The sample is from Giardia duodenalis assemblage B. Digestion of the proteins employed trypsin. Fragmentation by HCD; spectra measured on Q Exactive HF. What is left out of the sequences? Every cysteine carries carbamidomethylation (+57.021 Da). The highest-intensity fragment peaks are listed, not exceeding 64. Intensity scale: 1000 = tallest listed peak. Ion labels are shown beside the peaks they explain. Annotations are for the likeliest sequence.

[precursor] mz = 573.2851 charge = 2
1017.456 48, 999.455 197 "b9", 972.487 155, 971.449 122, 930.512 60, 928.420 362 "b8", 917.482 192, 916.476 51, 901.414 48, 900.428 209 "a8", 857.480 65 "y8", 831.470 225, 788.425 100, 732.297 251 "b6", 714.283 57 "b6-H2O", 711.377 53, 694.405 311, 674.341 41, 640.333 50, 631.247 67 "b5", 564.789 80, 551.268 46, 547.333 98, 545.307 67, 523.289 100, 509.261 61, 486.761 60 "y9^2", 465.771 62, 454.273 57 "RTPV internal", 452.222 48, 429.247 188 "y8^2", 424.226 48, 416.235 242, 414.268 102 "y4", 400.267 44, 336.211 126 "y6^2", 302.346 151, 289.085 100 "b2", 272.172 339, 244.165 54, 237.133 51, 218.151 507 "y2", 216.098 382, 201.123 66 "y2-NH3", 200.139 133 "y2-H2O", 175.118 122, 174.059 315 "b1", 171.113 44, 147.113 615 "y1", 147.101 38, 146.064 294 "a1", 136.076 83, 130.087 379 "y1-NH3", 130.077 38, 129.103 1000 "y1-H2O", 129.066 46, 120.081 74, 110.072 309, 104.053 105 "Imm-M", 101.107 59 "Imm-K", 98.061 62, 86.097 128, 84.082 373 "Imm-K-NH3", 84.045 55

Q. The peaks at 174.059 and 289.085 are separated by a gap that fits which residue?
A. The peaks are 115.026 apart, matching aspartate (D) with residue mass 115.027.

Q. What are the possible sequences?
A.
* [Acetyl]-MDADRTPVAK (confidence 99%)